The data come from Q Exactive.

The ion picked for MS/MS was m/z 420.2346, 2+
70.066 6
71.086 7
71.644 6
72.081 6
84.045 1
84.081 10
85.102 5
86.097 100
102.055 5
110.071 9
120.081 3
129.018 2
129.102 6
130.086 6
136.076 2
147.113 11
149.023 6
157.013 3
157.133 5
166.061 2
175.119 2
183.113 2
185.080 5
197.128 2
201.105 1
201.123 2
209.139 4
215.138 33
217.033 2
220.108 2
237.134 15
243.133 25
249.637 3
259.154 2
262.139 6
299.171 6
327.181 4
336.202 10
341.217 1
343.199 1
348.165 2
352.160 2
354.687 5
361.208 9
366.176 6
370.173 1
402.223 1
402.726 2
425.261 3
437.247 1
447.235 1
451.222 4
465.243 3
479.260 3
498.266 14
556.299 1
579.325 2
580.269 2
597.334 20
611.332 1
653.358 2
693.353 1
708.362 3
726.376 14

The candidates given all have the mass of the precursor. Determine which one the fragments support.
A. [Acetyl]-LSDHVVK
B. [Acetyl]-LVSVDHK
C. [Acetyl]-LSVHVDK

[Acetyl]-LSVHVDK, listed as C. Matched b and y ions by option: 5 for A, 5 for B and 10 for C.

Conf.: 99%
Matched peaks: 72.081 [imm(V)] | 84.081 [imm(K-NH3)] | 86.097 [imm(L/I)] | 110.071 [imm(H)] | 129.102 [y1-H2O+] | 130.086 [y1-NH3+] | 147.113 [y1+] | 209.139 [internal-VH-CO] | 215.138 [a2+] | 237.134 [internal-VH] | 243.133 [b2+] | 249.637 [y4++] | 262.139 [y2+] | 299.171 [y5++] | 336.202 [internal-VHV] | 343.199 [y3-H2O+] | 352.160 [internal-HVD] | 361.208 [y3+] | 451.222 [internal-VHVD] | 479.260 [b4+] | 498.266 [y4+] | 579.325 [y5-H2O+] | 597.334 [y5+] | 693.353 [b6+]